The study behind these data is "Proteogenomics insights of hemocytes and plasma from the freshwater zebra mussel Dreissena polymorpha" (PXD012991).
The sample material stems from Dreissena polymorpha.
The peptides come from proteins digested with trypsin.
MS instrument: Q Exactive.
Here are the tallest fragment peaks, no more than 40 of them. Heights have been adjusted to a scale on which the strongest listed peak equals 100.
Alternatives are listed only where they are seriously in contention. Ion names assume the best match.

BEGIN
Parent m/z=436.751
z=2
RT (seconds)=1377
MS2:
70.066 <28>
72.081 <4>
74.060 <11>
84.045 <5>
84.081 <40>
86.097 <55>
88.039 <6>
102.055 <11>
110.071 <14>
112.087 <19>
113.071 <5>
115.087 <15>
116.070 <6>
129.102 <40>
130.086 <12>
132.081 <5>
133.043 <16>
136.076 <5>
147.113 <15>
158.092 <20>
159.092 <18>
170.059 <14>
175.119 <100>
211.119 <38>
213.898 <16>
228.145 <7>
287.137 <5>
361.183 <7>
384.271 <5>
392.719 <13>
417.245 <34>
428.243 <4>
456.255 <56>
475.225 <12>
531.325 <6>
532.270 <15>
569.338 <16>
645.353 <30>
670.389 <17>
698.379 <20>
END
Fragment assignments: 84.045: imm E-H2O | 86.097: imm L/I | 88.039: imm D | 102.055: imm E | 112.087: imm R-NH3 | 158.092: y1-NH3 | 175.119: y1 | 211.119: b2-NH3 | 228.145: b2 | 287.137: y2-NH3 | 392.719: y6-NH3++ | 417.245: y3 | 456.255: b4 | 532.270: y4 | 569.338: b5 | 645.353: y5 | 670.389: a6 | 698.379: b6
Leading candidate: ARLDIER
Certainty: 99%
Organism: Dreissena polymorpha
Neutral mass: 871.487 Da